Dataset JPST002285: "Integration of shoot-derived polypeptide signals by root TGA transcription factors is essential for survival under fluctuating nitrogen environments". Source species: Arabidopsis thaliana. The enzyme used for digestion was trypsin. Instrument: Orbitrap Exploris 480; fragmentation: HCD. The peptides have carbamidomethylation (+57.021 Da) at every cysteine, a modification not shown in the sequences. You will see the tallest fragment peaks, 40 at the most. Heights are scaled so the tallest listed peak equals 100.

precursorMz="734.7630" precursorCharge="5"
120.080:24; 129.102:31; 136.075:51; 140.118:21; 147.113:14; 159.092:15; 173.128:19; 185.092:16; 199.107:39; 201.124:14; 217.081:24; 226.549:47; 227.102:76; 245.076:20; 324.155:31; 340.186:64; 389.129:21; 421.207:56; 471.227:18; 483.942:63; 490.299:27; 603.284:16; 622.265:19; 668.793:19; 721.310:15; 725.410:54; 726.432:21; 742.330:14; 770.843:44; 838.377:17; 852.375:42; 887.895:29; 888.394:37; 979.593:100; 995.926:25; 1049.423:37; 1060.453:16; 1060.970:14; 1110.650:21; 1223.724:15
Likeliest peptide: KPEEVGAGDQGHMFGYATDETPELMPLTHVLATK
Match confidence: 0.90
Monoisotopic mass: 3668.7491 Da; Explained intensity: 69%; Residues the ladder does not order: K1-H12, T18-D19, P22-E23, L24-M25, P26-T33
Assigned peaks: 147.11 = y1+, 979.59 = y9+, 490.30 = y9++, 1223.72 = y11+, 725.41 = y13++, 483.94 = y13+++, 603.28 = b12++, 668.79 = b13++, 742.33 = b14++, 770.84 = b15++, 852.38 = b16++, 887.90 = b17++, 995.93 = b19++, 1060.45 = b20++, 129.10 = y1-H2O+, 199.11 = TP internal, 217.08 = TD internal, 227.10 = PE internal, 245.08 = DE internal, 340.19 = PEL internal, 471.23 = PELM internal, 120.08 = immonium F, 136.08 = immonium Y, 888.39 = b17++ 13C